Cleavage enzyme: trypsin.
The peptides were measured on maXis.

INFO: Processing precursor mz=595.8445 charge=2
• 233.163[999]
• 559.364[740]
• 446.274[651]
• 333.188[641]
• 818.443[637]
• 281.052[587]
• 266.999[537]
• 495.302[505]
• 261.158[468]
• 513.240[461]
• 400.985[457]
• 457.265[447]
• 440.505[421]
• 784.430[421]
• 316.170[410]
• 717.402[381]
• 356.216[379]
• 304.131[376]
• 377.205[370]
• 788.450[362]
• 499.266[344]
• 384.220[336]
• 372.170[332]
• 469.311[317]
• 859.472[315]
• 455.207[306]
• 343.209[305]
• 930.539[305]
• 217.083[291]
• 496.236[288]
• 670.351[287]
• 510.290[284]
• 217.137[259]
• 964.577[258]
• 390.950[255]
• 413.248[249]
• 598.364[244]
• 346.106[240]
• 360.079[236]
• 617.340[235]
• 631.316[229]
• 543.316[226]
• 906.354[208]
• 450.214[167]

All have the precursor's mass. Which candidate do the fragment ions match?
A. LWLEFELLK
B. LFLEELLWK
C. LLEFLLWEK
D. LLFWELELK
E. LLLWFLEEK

Answer: B
Looking at matched b and y ions, we get 1 for A, 5 for B, 1 for C, 0 for D and 0 for E.

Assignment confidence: 98%
Annotation:
- 233.163: a2
- 261.158: b2
- 316.170: y2-NH3
- 333.188: y2
- 356.216: ELL internal
- 446.274: y3
- 559.364: y4
- 930.539: y7